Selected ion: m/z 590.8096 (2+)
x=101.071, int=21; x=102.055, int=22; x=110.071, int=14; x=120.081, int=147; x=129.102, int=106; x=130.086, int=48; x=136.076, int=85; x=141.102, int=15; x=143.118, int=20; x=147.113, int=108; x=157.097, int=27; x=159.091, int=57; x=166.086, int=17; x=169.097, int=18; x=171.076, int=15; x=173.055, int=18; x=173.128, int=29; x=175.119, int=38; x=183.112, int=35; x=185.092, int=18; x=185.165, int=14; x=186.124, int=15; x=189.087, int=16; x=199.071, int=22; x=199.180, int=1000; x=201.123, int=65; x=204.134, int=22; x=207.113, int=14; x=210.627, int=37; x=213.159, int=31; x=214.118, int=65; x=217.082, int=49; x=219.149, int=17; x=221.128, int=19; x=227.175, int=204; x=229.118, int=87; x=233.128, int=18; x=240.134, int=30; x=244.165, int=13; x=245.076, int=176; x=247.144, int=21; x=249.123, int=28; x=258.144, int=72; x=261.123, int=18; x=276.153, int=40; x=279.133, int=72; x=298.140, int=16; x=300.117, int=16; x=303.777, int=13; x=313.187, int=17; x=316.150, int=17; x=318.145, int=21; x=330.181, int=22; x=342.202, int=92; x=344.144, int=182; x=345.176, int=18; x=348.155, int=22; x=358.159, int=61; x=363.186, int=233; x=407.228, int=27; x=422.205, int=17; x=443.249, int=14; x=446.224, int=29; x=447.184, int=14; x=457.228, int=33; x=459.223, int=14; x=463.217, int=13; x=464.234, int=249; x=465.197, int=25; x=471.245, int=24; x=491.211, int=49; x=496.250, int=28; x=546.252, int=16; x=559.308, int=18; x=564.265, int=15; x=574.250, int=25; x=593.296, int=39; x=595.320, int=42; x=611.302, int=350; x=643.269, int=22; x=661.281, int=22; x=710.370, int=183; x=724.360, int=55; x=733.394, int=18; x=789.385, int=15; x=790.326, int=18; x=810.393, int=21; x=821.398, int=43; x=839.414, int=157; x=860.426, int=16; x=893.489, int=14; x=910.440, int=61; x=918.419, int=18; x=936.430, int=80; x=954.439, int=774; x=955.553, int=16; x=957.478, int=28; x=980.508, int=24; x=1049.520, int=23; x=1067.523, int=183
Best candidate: LLDEVFTSEK (99%)
Precursor mass error: +2.0 ppm
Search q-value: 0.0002
Protein: Proteasome subunit alpha type (LOC116295882, A0A6P8HWG9)
Observed mass: 1179.605 Da
Labelled peaks: y1 147.113, y2 276.153, y3 363.186, y4 464.234, y5 611.302, y6 710.370, y7 839.414, y8 954.439, y9 1067.523, b2 227.175, b3 342.202, b4 471.245, y1-18 129.102, y1-17 130.086, y2-18 258.144, y3-18 345.176, y4-18 446.224, y5-18 593.296, y7-18 821.398, y8-18 936.430, y9-18 1049.520, a2 199.180, a4 443.249, internal TS-18 171.076, internal TS 189.087, internal SE-18 199.071, internal LD-28 201.123, internal SE 217.082, internal VF-28 219.149, internal FT-28 221.128, internal LD 229.118, internal DE 245.076, internal VF 247.144, internal FT 249.123, internal DEV 344.144, internal LDE 358.159, internal LDEV 457.228, internal FTSE 465.197, internal DEVF 491.211, Imm-E 102.055, Imm-F 120.081

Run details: Organism of origin: Actinia fragacea. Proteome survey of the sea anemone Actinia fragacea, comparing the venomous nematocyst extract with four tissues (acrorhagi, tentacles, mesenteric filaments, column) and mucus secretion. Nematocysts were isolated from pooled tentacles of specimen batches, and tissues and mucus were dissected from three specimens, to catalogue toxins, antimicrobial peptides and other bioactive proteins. Conditions of this sample: material: nematocysts; extract: SDT buffer protein extract, trypsin digest. The proteins were cleaved with trypsin. The instrument used was Q Exactive HF.